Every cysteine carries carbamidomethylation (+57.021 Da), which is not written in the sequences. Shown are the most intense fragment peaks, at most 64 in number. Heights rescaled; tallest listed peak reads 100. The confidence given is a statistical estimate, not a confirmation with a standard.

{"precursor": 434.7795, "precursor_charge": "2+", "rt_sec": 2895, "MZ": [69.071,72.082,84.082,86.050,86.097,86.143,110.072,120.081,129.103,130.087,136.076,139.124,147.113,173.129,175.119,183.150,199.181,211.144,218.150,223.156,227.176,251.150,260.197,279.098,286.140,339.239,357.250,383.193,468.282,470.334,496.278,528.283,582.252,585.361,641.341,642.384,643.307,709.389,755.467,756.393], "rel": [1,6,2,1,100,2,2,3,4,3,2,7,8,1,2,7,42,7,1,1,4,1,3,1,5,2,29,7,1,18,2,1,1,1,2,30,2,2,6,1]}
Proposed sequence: LIGDLPIK
Confidence in the match: 0.65
Could also be: IIGDLPIK 0.30
Measured neutral mass: 867.544 Da
Marked peaks (top candidate): immonium L/I at 86.097; a2+ at 199.181; y6+ at 642.384; y3+ at 357.250; y4+ at 470.334; y1+ at 147.113; internal LP-CO at 183.150; internal LP at 211.144; internal GDLP at 383.193; y7+ at 755.467; internal IGD at 286.140; y1-H2O+ at 129.103; b2+ at 227.176; y1-NH3+ at 130.087; y2+ at 260.197; immonium K-NH3 at 84.082; y3-H2O+ at 339.239; y5+ at 585.361

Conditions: Recorded for this sample: organism: Treponema phagedenis; material: cell pellet. The proteins were cleaved with trypsin. MS/MS acquired on Q Exactive.